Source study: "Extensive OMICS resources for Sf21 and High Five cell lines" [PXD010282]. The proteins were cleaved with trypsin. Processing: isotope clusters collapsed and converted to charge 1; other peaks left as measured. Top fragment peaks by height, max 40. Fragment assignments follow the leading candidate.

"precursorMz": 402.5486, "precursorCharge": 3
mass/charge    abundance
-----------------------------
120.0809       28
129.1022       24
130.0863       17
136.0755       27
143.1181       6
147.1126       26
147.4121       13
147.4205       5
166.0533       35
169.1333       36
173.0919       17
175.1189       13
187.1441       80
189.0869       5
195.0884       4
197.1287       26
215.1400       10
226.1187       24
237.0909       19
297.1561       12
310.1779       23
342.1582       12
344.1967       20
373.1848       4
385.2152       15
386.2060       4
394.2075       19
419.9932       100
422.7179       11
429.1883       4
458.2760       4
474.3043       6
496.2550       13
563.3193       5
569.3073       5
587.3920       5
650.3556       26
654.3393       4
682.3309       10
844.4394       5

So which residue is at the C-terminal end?
Lysine, written K.

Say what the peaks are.
- 147.1126: y(1)+
- 310.1779: y(2)+
- 563.3193: y(5)+
- 650.3556: y(6)+
- 394.2075: y(7)++
- 844.4394: y(8)+
- 422.7179: y(8)++
- 496.2550: y(9)++
- 215.1400: b(2)+
- 129.1022: y(1)-H2O+
- 130.0863: y(1)-NH3+
- 197.1287: b(2)-H2O+
- 344.1967: b(3)-H2O+
- 682.3309: b(7)-H2O+
- 187.1441: a(2)+
- 195.0884: GH internal
- 342.1582: FGH internal
- 429.1883: FGHS internal
- 120.0809: Imm-F
- 136.0755: Imm-Y

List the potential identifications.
{"TLFGHSGPVYK": 0.99}

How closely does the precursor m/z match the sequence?
Calc. m/z 402.5486, error -0.1 ppm.

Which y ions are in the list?
y1, y2, y5, y6, y7, y8 and y9.